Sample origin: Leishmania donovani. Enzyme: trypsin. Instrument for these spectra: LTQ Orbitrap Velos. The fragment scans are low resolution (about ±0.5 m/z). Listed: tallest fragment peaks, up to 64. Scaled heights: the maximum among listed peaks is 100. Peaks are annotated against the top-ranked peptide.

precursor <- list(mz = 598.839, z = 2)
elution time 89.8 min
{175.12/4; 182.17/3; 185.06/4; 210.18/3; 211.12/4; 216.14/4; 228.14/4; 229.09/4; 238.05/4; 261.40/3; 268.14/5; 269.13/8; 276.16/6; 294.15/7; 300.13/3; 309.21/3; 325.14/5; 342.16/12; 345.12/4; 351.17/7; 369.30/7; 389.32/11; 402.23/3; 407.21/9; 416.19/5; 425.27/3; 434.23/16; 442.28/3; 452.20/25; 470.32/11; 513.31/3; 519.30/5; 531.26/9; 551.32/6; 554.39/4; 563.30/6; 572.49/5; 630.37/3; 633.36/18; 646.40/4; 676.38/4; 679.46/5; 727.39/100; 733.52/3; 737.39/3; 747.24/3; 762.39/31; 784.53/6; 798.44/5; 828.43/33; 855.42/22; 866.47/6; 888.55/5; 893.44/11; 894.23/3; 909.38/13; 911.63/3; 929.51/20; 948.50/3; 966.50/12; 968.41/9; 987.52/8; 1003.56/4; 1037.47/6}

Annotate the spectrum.
727.39 = y7 | 828.43 = y8 | 452.20 = b5-H2O | 929.51 = y9 | 909.38 = b10 | 470.32 = b5 | 531.26 = y5 | 369.30 = b4 | 351.17 = b4-H2O | 268.14 = b3 | 345.12 = y3 | 175.12 = y1 | 630.37 = y6 | 442.28 = a5

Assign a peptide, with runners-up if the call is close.
GPLTTPVGEGIR, probability 99%

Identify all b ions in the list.
b3, b4, b5 and b10.

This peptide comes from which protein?
Isocitrate dehydrogenase [NADP] (CGC21_37315, A0A504XX17), residues 90 to 101; it is shared, with other genes numbering 3.

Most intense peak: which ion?
The ion at m/z 727.39 is y7, corresponding to the last 7 residues (PVGEGIR), charge 1+.

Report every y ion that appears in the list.
y1, y3, y5, y6, y7, y8 and y9.